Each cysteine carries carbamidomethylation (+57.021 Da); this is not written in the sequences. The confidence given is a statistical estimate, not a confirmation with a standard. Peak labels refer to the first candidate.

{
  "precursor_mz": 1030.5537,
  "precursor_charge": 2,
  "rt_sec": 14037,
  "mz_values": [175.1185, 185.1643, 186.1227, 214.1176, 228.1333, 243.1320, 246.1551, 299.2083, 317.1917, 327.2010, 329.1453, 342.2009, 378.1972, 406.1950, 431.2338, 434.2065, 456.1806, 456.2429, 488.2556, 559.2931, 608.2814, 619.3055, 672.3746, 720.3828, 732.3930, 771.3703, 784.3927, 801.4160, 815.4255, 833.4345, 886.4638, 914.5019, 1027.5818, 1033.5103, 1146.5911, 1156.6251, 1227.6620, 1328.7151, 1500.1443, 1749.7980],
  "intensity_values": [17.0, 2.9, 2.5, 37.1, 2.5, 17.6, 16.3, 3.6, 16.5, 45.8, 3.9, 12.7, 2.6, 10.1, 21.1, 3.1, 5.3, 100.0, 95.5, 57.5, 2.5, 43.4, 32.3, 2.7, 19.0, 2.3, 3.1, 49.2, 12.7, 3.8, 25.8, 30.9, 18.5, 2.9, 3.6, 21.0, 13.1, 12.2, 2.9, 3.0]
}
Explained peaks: 456.2429 b(4) | 488.2556 y(5) | 559.2931 y(6) | 801.4160 y(8) | 327.2010 b(3) | 619.3055 b(5) | 214.1176 b(2) | 672.3746 y(7) | 914.5019 y(9) | 886.4638 b(8)-18 | 431.2338 y(4) | 1156.6251 y(11) | 732.3930 b(6) | 1027.5818 y(10) | 243.1320 internal-LE | 175.1185 y(1) | 317.1917 y(3) | 246.1551 y(2) | 1227.6620 y(12) | 342.2009 internal-VLE | 815.4255 b(7)-18 | 1328.7151 y(13) | 406.1950 internal-LEY | 833.4345 b(7) | 1146.5911 b(10) | 299.2083 a(3) | 784.3927 y(8)-17 | 1033.5103 b(9) | 378.1972 internal-YLT | 186.1227 a(2)
Hits:
  (carb)-AVLEYLTAEILELAGNAAR	99%
Precursor mass error: -1.0 ppm
Explained intensity: 96%
Bond coverage: 17 of 18
Measured neutral mass: 2059.093 Da

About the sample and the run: The material is from Homo sapiens. Sample details: material: glioblastoma cell line cells. These are HCD spectra.